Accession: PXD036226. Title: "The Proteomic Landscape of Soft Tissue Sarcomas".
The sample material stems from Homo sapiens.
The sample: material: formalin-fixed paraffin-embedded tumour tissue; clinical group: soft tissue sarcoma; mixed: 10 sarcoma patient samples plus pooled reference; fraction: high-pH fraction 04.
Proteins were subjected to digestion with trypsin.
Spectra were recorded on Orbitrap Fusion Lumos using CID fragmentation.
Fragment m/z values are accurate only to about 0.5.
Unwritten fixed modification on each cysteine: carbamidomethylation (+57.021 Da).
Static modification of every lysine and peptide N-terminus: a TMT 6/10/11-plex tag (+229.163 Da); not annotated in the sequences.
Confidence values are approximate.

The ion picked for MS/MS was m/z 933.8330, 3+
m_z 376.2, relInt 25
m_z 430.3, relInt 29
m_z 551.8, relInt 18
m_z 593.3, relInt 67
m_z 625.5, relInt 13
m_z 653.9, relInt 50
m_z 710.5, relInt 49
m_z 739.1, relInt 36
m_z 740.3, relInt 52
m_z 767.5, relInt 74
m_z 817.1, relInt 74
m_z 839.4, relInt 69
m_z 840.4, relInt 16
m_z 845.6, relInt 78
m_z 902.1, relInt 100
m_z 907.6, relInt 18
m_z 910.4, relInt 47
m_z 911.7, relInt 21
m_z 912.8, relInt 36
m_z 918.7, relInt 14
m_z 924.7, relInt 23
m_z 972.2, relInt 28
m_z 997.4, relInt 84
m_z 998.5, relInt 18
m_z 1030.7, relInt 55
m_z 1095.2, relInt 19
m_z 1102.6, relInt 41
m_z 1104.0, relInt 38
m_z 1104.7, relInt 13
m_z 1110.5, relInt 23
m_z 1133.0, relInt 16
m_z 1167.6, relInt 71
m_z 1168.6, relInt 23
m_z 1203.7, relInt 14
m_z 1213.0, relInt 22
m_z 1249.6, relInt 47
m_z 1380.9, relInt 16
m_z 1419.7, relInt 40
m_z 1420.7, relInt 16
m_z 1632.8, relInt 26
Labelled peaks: 376.2 -> y1, 430.3 -> b2, 551.8 -> b9^2+, 593.3 -> y3, 625.5 -> b10^2+, 653.9 -> b11^2+, 710.5 -> b12^2+, 739.1 -> b13^2+, 740.3 -> y4, 767.5 -> b14^2+, 817.1 -> b15^2+, 839.4 -> y5, 840.4 -> y5 isotope, 845.6 -> b16^2+, 902.1 -> b17^2+, 910.4 -> y6, 972.2 -> b19-H2O^2+, 997.4 -> y7, 998.5 -> y7 isotope, 1030.7 -> b20^2+, 1095.2 -> b21-H2O^2+, 1102.6 -> b9, 1104.0 -> b21^2+, 1110.5 -> y8, 1133.0 -> b22^2+, 1167.6 -> y9, 1168.6 -> y9 isotope, 1203.7 -> b23-H2O^2+, 1213.0 -> b23^2+, 1249.6 -> b10, 1380.9 -> y12, 1419.7 -> b12, 1420.7 -> b12 isotope, 1632.8 -> b15
ID: VTPGSTCAVFGLGGVGLSAVM(ox)GCK [high]
Modified residues: oxidation on M21 | Theoretical neutral mass: 2798.4535 Da | Share of listed intensity explained: 92% | Backbone bonds with an ion: 16 of 23 | Residues the ladder does not order: V1-T2, P3-V9